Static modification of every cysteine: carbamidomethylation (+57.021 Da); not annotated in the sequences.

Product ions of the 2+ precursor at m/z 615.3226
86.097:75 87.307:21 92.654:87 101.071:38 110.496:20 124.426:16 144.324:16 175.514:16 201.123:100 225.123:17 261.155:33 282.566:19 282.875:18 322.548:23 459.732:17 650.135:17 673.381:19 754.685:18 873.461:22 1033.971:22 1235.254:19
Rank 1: DLQAELDAINK
Probability: 90%
Mods: none
Elemental formula: C52H88N14O20
From protein: Occludin a (OCLN, A0A671TRS2)
Protein positions: 422-432
Species: Sparus aurata
Residues the ladder does not order: D1-Q3, A4-E5, L6-I9, N10-K11
Interpreted peaks:
86.097,imm. L/I
101.071,imm. Q
201.123,a2+
261.155,y2+
673.381,y6+
873.461,y8+

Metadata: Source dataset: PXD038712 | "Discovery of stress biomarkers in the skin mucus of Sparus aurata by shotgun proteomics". This sample is of Sparus aurata origin. The sample: material: skin mucus; treatment: hypoxia. Digest: trypsin. Acquisition instrument: Q Exactive.